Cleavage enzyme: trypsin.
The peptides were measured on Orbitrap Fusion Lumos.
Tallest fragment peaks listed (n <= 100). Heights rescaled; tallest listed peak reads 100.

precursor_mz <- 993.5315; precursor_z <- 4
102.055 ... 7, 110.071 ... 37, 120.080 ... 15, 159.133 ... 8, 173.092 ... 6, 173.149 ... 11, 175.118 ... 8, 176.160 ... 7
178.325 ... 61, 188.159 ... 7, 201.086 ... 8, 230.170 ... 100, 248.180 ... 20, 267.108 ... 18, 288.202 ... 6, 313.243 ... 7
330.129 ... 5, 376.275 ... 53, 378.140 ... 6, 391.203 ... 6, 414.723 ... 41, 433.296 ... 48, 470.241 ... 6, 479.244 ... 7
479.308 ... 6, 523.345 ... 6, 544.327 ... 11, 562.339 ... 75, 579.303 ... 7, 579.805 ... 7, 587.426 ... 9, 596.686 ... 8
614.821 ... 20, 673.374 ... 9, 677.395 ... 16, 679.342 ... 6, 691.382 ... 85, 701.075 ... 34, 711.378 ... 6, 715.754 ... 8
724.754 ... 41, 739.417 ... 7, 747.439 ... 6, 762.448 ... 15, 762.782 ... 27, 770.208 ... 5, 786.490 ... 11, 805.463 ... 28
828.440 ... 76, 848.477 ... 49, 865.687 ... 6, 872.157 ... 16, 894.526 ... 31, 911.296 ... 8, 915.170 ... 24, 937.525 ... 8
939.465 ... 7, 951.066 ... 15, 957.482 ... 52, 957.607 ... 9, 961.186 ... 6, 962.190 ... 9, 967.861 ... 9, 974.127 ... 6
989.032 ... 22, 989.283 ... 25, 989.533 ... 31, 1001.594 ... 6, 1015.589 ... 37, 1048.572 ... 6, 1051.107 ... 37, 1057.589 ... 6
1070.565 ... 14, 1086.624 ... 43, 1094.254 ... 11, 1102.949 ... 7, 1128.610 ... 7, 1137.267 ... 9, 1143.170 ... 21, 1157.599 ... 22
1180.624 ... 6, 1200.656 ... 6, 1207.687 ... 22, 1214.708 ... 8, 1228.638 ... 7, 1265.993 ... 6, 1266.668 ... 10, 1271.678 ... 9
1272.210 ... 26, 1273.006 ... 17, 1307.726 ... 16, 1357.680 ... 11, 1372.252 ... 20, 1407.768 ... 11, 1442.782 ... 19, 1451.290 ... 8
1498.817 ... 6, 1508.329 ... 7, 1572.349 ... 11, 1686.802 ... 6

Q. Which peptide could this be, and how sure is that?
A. [+229.1629]-K[+229.1629]QIEQEK[+229.1629]SELQ[+0.9840]AALEEAEASLEHEEGK[+229.1629] [99%]

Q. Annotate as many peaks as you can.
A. imm E = 102.055, imm H = 110.071, int Q[+0.9840]A-CO = 173.092, int Q[+0.9840]A = 201.086, intact tag = 230.170, int EH = 267.108, int EEA = 330.129, y(1) = 376.275, y(5)++ = 414.723, y(2) = 433.296, y(6)-H2O++ = 470.241, y(6)++ = 479.244, b(4)++ = 479.308, y(3)-H2O = 544.327, y(3) = 562.339, y(8)++ = 579.303, y(8)++ isotope = 579.805, b(1) = 587.426, b(9)+++ = 596.686, y(9)++ = 614.821, y(4)-H2O = 673.374, b(11)+++ = 677.395, y(10)++ = 679.342, y(4) = 691.382, b(12)+++ = 701.075, b(13)+++ = 724.754, b(14)+++ = 762.448, b(14)+++ isotope = 762.782, b(7)++ = 786.490, b(15)+++ = 805.463, y(5) = 828.440, b(16)+++ = 848.477, b(17)+++ = 872.157, b(9)++ = 894.526, b(18)+++ = 915.170, y(6)-H2O = 939.465, b(10)++ = 951.066, y(6) = 957.482, b(4) = 957.607, b(20)+++ = 967.861, prec-H2O++++ = 989.032, prec-NH3++++ = 989.283, prec-NH3++++ isotope = 989.533, b(11)++ = 1015.589, b(22)+++ = 1048.572, b(12)++ = 1051.107, y(7) = 1070.565, b(13)++ = 1086.624, b(23)+++ = 1094.254, b(24)+++ = 1137.267, b(14)++ = 1143.170, y(8) = 1157.599, b(15)++ = 1207.687, b(6) = 1214.708, y(9) = 1228.638, b(16)++ = 1272.210, b(17)++ = 1307.726, y(10) = 1357.680, b(18)++ = 1372.252, b(19)++ = 1407.768, b(20)-NH3++ = 1442.782, b(20)++ = 1451.290, b(21)-H2O++ = 1498.817, b(22)++ = 1572.349, y(13) = 1686.802